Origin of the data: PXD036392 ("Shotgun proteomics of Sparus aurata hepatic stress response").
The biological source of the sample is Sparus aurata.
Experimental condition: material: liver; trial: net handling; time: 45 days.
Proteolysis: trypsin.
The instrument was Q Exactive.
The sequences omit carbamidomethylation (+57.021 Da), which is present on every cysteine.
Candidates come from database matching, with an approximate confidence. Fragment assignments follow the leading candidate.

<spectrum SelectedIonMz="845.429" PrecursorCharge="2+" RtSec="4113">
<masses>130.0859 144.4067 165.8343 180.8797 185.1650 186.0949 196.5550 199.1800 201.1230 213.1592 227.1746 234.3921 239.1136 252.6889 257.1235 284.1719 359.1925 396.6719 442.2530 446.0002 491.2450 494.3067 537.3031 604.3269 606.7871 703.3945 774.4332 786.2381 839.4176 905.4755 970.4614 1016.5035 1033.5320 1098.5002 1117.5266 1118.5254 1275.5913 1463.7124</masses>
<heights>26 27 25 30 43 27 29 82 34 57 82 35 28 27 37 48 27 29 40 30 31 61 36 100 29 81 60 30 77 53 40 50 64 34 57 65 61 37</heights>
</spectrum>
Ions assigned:
284.1719 → y2 +HK
494.3067 → y4 +PI
839.4176 → y7 +CNA
970.4614 → y8 +M
1117.5266 → y9 +F
1275.5913 → y11 +SA
213.1592 → b2 +LV
130.0859 → y1-NH3
185.1650 → a2
1118.5254 → y9 isotope
Top candidate: LVTTSAFMCNAPIHK (prob. 0.99)
Chemical formula: C74H120N20O21S2
Calculated monoisotopic mass: 1688.8378 Da
Protein's organism: Sparus aurata
Neutral mass: 1688.843 Da
Order taken from the database: L1-V2, S5-A6, C9-A11, P12-I13, H14-K15